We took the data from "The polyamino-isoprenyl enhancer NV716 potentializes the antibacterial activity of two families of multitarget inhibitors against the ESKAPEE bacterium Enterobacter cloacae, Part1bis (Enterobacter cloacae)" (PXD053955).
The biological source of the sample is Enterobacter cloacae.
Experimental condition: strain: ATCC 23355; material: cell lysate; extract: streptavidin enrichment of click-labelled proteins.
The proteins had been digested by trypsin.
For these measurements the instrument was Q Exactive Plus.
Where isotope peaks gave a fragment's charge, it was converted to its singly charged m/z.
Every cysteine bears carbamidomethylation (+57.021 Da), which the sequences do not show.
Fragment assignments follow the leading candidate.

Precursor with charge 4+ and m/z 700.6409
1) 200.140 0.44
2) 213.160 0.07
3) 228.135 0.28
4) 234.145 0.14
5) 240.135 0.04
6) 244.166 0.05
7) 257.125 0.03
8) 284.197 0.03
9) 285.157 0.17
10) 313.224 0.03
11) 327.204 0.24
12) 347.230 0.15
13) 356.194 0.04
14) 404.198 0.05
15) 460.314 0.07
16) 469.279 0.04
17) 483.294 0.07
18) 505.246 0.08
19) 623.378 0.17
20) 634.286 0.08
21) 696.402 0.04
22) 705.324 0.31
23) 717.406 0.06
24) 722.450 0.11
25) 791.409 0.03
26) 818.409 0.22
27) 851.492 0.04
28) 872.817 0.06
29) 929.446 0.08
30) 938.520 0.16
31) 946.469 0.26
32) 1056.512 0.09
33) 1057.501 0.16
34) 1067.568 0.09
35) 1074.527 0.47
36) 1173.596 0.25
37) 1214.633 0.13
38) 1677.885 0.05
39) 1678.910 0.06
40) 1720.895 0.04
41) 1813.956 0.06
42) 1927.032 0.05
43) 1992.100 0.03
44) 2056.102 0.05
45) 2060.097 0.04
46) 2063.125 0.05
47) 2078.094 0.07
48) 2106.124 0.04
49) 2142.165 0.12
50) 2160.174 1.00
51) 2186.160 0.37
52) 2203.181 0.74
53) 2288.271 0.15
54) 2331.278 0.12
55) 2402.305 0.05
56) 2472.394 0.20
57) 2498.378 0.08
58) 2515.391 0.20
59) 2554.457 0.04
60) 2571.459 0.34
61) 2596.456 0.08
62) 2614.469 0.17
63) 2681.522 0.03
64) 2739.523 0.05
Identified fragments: [(234.145, "y2 +SK"), (347.230, "y3 +L"), (460.314, "y4 +I"), (623.378, "y5 +Y"), (722.450, "y6 +V"), (851.492, "y7 +E"), (938.520, "y8 +S"), (1067.568, "y9 +E"), (1214.633, "y10 +F"), (1677.885, "y14"), (2063.125, "y18"), (2160.174, "y19 +P"), (2331.278, "y20 +K(carb)"), (2402.305, "y21 +A"), (2515.391, "y22 +L"), (2614.469, "y23 +V"), (285.157, "b3 +GQV"), (469.279, "b5 +LA"), (2078.094, "b19"), (2142.165, "y19-H2O"), (2498.378, "y22-NH3"), (2596.456, "y23-H2O"), (2060.097, "b19-H2O"), (284.197, "int VLA"), (483.294, "int PGSIK")]
Rank 1: GQVLAK(carb)PGSIKPHTKFESEVYILSK
Certainty: medium, 80%
Observed mass: 2798.534 Da